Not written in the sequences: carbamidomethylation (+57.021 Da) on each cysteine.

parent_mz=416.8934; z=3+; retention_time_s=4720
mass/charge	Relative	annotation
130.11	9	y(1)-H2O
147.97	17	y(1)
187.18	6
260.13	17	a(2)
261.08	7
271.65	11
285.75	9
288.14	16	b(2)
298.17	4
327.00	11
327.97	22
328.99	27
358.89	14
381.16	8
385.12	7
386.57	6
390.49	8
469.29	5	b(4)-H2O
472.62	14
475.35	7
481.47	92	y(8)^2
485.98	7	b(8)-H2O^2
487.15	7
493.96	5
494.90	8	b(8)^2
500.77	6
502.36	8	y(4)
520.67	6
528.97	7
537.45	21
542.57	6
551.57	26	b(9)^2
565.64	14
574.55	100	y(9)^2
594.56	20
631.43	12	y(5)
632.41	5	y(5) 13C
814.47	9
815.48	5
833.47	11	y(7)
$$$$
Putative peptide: TWKAMEKLLE
Probability: 99%
Calculated monoisotopic mass: 1247.6584 Da | Share of listed intensity explained: 56% | Bonds covered: 7 of 9 | Protein's organism: Schizosaccharomyces pombe | Measured neutral mass: 1247.658 Da

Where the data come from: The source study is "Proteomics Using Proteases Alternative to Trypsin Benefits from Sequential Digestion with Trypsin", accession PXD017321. The sample was obtained from Schizosaccharomyces pombe OY26. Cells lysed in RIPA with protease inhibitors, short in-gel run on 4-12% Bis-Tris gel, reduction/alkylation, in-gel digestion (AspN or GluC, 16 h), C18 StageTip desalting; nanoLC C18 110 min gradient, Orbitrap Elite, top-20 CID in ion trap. The sample: strain: oy26; material: whole cell lysate; extract: in-gel digest with GluC. Protease for the digest: Glu-C. Run on LTQ Orbitrap Elite, fragmented with CID. The fragment scans are low resolution (about ±0.5 m/z).